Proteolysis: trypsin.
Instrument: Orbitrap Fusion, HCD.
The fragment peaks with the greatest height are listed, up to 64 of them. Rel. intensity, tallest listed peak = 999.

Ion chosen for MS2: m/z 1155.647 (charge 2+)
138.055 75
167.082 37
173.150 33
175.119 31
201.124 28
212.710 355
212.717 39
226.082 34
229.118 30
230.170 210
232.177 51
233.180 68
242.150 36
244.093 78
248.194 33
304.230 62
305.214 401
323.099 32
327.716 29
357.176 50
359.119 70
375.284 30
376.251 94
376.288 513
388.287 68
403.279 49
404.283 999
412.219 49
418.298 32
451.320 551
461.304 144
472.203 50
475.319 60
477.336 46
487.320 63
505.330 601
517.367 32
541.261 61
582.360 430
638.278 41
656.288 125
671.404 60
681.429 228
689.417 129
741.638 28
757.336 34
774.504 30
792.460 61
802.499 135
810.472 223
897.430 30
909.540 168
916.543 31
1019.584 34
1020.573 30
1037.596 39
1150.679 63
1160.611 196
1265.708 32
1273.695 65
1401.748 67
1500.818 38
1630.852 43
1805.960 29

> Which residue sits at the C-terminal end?
K, lysine.

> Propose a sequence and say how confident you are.
(tmtpro)-VTPSLNEDLQVEVMK(tmtpro) [99%]

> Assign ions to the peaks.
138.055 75 ?
167.082 37 ?
173.150 33 ?
175.119 31 ?
201.124 28 internal-SL
212.710 355 ?
212.717 39 ?
226.082 34 internal-NE-H2O
229.118 30 internal-DL
230.170 210 ?
232.177 51 ?
233.180 68 ?
242.150 36 internal-LQ
244.093 78 internal-NE
248.194 33 ?
304.230 62 ?
305.214 401 cleaved tag
323.099 32 ?
327.716 29 ?
357.176 50 internal-LNE
359.119 70 internal-NED
375.284 30 ?
376.251 94 ?
376.288 513 a1
388.287 68 ?
403.279 49 ?
404.283 999 b1
412.219 49 internal-PSLN
418.298 32 ?
451.320 551 y1
461.304 144 ?
472.203 50 internal-LNED
475.319 60 ?
477.336 46 a2
487.320 63 b2-H2O
505.330 601 b2
517.367 32 ?
541.261 61 internal-PSLNE
582.360 430 y2
638.278 41 ?
656.288 125 internal-PSLNED
671.404 60 b4-H2O
681.429 228 y3
689.417 129 b4
741.638 28 ?
757.336 34 ?
774.504 30 a5
792.460 61 y4-H2O
802.499 135 b5
810.472 223 y4
897.430 30 ?
909.540 168 y5
916.543 31 b6
1019.584 34 y6-H2O
1020.573 30 y6-NH3
1037.596 39 y6
1150.679 63 y7
1160.611 196 b8
1265.708 32 y8
1273.695 65 b9
1401.748 67 b10
1500.818 38 b11
1630.852 43 ?
1805.960 29 y13

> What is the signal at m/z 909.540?
m/z 909.540 is labelled y5, which refers to the last 5 residues (VEVMK), charge 1+.

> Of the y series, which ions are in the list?
y1, y2, y3, y4, y5, y6, y7, y8 and y13.

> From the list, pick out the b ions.
b1, b2, b4, b5, b6, b8, b9, b10 and b11.